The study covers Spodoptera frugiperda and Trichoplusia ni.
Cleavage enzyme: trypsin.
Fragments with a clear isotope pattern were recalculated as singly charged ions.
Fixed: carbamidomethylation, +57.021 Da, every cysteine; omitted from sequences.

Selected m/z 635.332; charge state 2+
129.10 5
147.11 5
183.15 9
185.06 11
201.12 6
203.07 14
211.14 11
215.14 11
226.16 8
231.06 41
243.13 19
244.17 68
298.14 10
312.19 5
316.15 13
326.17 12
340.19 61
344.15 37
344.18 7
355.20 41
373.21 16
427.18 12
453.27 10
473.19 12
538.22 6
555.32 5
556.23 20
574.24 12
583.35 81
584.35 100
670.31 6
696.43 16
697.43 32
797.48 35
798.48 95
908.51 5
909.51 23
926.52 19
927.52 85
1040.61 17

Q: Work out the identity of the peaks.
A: {"y1 +K": 147.11, "y2 +P": 244.17, "y3 +E": 373.21, "y5 +PI": 583.35, "y6 +L": 696.43, "y7 +T": 797.48, "y8 +E": 926.52, "b2 +DD": 231.06, "b3 +L": 344.15, "b4 +E": 473.19, "b5 +T": 574.24, "y1-H2O": 129.10, "y2-H2O": 226.16, "y3-H2O": 355.20, "y8-H2O": 908.51, "b5-H2O": 556.23, "a2": 203.07, "a3": 316.15, "int(LP-CO)": 183.15, "int(LP)": 211.14, "int(TL)": 215.14, "int(LE)": 243.13, "int(TLP)": 312.19, "int(LET-H2O)": 326.17, "int(PIE)": 340.19, "int(LET)": 344.18, "int(LPIE)": 453.27}

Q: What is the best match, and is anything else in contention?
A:
  DDLETLPIEPK: 99%